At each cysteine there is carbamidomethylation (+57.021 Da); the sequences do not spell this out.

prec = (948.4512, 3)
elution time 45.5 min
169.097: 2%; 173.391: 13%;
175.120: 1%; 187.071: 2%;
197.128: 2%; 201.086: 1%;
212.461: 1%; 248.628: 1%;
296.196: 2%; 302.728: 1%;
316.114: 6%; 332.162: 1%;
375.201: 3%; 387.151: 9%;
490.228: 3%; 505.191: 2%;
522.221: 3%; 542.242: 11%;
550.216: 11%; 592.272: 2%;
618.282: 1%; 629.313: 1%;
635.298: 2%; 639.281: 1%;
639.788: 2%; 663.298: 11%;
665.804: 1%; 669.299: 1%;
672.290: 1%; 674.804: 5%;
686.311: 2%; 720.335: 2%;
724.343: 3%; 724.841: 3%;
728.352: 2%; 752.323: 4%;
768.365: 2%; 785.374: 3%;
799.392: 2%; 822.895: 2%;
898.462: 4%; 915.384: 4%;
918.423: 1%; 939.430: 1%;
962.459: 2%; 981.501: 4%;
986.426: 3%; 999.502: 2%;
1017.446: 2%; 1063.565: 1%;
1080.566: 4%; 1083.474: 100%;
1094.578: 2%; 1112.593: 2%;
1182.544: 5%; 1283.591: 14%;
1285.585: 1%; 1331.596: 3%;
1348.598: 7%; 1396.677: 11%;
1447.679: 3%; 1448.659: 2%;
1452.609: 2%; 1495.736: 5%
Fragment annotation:
y1 +R: 175.120
y3 +AQ[Deamidated]: 375.201
y4 +D: 490.228
y6 +FD: 752.323
y7 +Y: 915.384
y8 +A: 986.426
y9 +P: 1083.474
y9^2: 542.242
y10 +V: 1182.544
y11 +T: 1283.591
y12 +I: 1396.677
y13 +V: 1495.736
b2 +DA: 187.071
b3 +E: 316.114
b4 +A: 387.151
b5 +Y: 550.216
b6 +L: 663.298
b13: 1348.598
b14 +V: 1447.679
b10-H2O: 1017.446
a5: 522.221
int PA: 169.097
int VP: 197.128
int AE: 201.086
int PAY: 332.162
Interpretation: DAEAYLGDTVNQAVITVPAYFDDAQ[Deamidated]R
ID confidence: 95%
PTMs: deamidation on Q25
Calculated mass: 2842.3297 Da
Error: +0.7 ppm
Matched intensity: 71%
Backbone bonds with an ion: 16 of 25
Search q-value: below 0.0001
Source protein: Chaperone protein DnaK (dnaK, A0A0D8FY77)
Protein positions: 102-127
Taxon: Ferrimicrobium acidiphilum
Order taken from the database: D1-A2, G7-A13, F21-D22, A24-Q25

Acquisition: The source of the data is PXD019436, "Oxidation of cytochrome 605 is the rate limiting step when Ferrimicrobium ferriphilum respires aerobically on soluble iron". The sample originates from Ferrimicrobium acidiphilum DSM 19497. Conditions of this sample: run type: fraction series; strain: DSM 19497; material: cells; fraction: basic reverse phase fraction 10. Proteolysis was carried out with trypsin. Data were collected with HCD fragmentation on Orbitrap Fusion.